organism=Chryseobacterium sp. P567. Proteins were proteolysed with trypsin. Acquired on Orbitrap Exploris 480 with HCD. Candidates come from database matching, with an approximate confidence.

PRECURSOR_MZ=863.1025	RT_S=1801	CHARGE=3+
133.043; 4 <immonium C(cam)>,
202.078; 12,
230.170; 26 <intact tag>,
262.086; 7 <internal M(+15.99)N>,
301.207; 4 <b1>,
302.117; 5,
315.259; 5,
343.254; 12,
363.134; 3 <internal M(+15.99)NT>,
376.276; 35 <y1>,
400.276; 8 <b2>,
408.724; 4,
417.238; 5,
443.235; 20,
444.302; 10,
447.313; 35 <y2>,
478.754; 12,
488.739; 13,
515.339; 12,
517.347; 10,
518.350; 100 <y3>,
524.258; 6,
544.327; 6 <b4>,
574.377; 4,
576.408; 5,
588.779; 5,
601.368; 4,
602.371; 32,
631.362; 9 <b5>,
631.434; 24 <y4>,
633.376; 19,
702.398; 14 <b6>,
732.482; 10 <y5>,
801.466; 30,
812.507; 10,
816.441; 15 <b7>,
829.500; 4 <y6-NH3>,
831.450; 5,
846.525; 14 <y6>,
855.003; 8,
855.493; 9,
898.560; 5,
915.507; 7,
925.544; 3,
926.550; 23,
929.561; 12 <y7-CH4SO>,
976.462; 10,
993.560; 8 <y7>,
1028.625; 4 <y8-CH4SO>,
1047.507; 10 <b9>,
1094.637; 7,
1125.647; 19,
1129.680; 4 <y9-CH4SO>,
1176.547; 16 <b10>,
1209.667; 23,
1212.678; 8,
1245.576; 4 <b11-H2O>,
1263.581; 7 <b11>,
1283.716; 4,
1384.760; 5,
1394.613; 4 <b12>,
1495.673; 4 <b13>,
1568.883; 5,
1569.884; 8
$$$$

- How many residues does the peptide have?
  A total of 21 residues.

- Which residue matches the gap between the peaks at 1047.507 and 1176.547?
  Taking the difference yields 129.040, in agreement with glutamate (E), residue mass 129.043.

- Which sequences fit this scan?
  - (+229.16)-AVGSSANC(+57.02)AESMTVM(+15.99)NTIAAK(+229.16), secure

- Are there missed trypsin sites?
  Zero.

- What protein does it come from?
  Glutamine synthetase type III (EG352_15860, A0A1Z3W6N5, Chryseobacterium indologenes), residues 477 to 497; the same sequence is also encoded elsewhere (other genes: 3).